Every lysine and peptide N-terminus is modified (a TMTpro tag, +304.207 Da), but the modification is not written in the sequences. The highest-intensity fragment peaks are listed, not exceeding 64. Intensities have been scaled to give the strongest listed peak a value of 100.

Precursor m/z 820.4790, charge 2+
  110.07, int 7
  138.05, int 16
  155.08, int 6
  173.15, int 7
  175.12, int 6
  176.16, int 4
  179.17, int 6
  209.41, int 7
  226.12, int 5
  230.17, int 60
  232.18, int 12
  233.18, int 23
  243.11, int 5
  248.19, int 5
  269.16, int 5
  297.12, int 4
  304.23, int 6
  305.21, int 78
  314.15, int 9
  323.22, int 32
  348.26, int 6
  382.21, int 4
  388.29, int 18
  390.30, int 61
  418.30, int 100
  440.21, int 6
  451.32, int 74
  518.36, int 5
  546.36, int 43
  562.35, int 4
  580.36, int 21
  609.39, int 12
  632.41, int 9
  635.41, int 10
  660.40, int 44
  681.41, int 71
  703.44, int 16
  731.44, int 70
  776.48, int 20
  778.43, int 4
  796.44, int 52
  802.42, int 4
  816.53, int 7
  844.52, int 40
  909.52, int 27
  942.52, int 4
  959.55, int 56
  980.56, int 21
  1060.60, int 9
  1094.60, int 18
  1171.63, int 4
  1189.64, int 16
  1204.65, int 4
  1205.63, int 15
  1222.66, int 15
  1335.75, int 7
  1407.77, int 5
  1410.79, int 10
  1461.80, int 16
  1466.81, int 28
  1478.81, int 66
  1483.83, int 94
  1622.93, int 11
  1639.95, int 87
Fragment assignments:
mz,ion
243.11,internal QN
305.21,whole tag
314.15,internal QNA
390.30,a1+
418.30,b1+
451.32,y1+
518.36,a2+
546.36,b2+
562.35,y2-H2O+
580.36,y2+
632.41,a3+
660.40,b3+
681.41,y3+
703.44,a4+
731.44,b4+
778.43,y4-H2O+
796.44,y4+
816.53,a5+
844.52,b5+
909.52,y5+
942.52,b6-NH3+
959.55,b6+
980.56,y6+
1060.60,b7+
1094.60,y7+
1171.63,b8-H2O+
1189.64,b8+
1204.65,y8-H2O+
1205.63,y8-NH3+
1222.66,y8+
1639.95,prec+
Best match: IQNAIDTEK
Probability correct: 0.99
Close rivals: n/a
Chemical formula: C59[13C]14H124N14[15N]4O23
Monoisotopic mass: 1638.9438 Da
Precursor mass error: -0.2 ppm
Share of listed intensity explained: 65%
Protein: ATP synthase peripheral stalk subunit b, mitochondrial (ATP5PB, P24539)
Position in protein: 146-154
Taxon: Homo sapiens
Measured neutral mass: 1638.943 Da
Peptide ends: one end was not made by the enzyme
Residues whose order the peaks leave open: none

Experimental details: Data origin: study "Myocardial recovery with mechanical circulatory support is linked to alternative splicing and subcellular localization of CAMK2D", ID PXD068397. The sample derives from Homo sapiens. Proteolysis was carried out with trypsin. Spectrometer: Q Exactive HF-X. Peaks come from MaxQuant's processed lists, in which most multiply charged fragments are given as 1+.